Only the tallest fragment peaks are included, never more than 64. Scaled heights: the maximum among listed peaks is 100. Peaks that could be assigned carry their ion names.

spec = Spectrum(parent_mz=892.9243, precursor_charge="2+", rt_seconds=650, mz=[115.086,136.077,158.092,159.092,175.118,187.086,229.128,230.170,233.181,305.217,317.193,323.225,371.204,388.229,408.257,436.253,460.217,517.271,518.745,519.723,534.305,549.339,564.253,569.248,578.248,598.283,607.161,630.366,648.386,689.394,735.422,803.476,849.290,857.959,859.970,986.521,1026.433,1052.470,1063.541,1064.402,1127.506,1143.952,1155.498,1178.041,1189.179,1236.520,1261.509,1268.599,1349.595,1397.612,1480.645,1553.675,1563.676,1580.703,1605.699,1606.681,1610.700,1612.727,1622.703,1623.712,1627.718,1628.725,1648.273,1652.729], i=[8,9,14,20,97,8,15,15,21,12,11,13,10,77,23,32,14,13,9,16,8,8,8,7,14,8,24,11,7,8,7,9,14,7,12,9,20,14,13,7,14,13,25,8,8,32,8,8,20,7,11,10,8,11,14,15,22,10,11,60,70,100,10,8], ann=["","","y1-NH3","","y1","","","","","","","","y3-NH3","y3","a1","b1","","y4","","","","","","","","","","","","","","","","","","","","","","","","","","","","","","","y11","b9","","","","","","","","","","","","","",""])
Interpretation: (tmtpro)-MGIEQNMC(cam)EVNR
Posterior probability: 85%
Alternative assignments: anything else, probability 15%
Chemical formula: C65[13C]7H122N20[15N]2O24S3 | Monoisotopic mass: 1783.8340 Da | Error: +0.0 ppm | Backbone bonds with an ion: 4 of 11 | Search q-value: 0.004 | Order not fixed by the main ion series: G2-C8, V10-N11

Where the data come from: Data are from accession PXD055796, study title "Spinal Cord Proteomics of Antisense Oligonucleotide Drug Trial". Sample species: Homo sapiens. Experimental condition: run type: fraction series; material: spinal cord tissue; extract: high-pH reversed-phase peptide fraction; fraction: 86. For digestion, trypsin was used. The instrument was Orbitrap Astral, and the fragmentation method was HCD.